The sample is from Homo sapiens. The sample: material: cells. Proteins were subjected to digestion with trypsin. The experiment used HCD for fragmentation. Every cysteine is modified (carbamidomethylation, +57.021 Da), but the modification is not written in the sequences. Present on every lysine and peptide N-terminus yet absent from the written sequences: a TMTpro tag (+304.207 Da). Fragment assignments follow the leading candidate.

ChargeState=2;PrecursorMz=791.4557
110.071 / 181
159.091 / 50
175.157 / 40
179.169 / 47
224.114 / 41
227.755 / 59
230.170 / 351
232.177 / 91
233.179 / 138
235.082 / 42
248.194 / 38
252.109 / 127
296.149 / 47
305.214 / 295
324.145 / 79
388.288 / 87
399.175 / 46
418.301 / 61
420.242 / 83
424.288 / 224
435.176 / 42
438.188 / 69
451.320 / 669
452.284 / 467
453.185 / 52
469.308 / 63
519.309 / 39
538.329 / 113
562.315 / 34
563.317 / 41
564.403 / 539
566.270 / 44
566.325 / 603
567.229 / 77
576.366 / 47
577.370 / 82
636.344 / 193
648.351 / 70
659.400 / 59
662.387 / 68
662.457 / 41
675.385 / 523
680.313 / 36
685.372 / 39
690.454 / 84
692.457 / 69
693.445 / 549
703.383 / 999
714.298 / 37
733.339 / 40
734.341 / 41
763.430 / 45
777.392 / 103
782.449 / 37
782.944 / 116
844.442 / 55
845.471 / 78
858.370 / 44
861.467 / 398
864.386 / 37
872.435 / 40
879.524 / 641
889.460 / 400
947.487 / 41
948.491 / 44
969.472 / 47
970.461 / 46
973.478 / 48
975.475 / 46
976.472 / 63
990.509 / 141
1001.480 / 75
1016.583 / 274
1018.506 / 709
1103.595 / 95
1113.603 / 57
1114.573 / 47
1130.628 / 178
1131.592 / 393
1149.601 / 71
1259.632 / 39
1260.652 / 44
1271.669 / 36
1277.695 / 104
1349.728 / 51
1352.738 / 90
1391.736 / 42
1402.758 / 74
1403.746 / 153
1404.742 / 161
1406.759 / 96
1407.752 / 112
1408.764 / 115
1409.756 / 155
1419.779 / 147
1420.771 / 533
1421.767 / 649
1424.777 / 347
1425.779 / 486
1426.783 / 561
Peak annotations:
y1: 451.320
y2: 564.403
y3: 693.445
y4: 879.524
y5: 1016.583
y6: 1130.628
b1: 452.284
b2: 566.325
b3: 703.383
b4: 889.460
b5: 1018.506
b6: 1131.592
y6-NH3: 1113.603
b3-H2O: 685.372
b4-NH3: 872.435
b5-NH3: 1001.480
a1: 424.288
a2: 538.329
a3: 675.385
a4: 861.467
a5: 990.509
a6: 1103.595
precursor-H2O 2+: 782.449
precursor-NH3 2+: 782.944
NH-CO internal: 224.114
NH internal: 252.109
HW-CO internal: 296.149
HW internal: 324.145
HWE-H2O internal: 435.176
NHW internal: 438.188
HWE internal: 453.185
HWEL internal: 566.270
NHWE internal: 567.229
immonium H: 110.071
immonium W: 159.091
tag ion: 305.214
Proposed peptide: FNHWELK
How sure: 99%
Modified residues: only the fixed ones | Molecular formula: C63[13C]14H114N14[15N]4O17 | Theoretical neutral mass: 1580.8960 Da | Intensity explained: 58% | Bonds covered: 6 of 6 | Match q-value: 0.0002 | Protein's organism: Homo sapiens | Stretches of unproven order: none